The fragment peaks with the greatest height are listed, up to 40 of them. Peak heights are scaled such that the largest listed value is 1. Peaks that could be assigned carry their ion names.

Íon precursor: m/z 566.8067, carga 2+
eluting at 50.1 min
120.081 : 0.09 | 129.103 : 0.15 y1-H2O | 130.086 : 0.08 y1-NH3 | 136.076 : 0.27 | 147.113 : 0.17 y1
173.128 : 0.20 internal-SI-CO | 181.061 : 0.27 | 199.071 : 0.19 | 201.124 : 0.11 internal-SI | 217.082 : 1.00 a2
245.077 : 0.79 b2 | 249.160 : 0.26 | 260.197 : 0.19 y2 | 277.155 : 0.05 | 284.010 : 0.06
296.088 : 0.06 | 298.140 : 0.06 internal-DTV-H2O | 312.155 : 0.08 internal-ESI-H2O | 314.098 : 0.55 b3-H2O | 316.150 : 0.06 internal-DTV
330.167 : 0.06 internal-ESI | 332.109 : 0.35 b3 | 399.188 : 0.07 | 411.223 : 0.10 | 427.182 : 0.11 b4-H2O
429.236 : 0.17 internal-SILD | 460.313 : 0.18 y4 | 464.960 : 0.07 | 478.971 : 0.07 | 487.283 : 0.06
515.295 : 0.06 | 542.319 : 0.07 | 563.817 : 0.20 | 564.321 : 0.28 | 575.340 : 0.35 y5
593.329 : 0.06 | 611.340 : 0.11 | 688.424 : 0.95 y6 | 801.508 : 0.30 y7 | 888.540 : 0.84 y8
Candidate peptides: {"DESILDTVIK": "99%"}
PTMs: none; Monoisotopic mass: 1131.6023 Da; Mass error: -3.1 ppm; Share of listed intensity explained: 74%; Organism: Homo sapiens; Measured neutral mass: 1131.599 Da; Residues whose order the peaks leave open: D1-E2, T7-V8

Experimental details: The sample derives from Homo sapiens. Ion dissociation was performed by HCD.